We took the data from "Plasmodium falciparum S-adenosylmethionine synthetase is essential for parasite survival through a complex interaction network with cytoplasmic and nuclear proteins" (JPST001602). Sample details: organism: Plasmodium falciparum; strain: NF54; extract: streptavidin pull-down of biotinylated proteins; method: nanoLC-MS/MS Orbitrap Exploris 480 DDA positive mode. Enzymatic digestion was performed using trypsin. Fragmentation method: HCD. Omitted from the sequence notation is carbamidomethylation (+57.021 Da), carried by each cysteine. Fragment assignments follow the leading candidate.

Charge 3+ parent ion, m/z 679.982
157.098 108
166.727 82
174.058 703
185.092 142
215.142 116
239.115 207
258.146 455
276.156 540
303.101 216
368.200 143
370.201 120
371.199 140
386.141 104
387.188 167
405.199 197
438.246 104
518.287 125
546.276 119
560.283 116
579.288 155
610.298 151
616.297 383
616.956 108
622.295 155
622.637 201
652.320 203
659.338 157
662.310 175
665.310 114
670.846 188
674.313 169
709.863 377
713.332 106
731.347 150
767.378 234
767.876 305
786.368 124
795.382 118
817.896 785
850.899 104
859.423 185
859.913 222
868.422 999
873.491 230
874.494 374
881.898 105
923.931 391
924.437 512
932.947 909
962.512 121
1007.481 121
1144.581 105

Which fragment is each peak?
868.422 y14++ | 932.947 y15++ | 817.896 y13++ | 174.058 b1 | 276.156 y2 | 924.437 y15-NH3++ | 258.146 y2-H2O | 923.931 y15-H2O++ | 709.863 y11++ | 767.876 y12++ iso1 | 767.378 y12++ | 859.913 y14-NH3++ | 303.101 b2 | 405.199 y3 | 859.423 y14-H2O++ | 674.313 precursor-NH3+++ | 387.188 y3-H2O | 659.338 y10++ | 579.288 y14+++ | 622.295 y15+++ | 518.287 y4 | 881.898 b14++ | 386.141 b3-H2O

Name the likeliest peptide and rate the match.
(+42.01)-METTDTKREEQEIEEK
Match confidence: 99%
Other possibilities: none in contention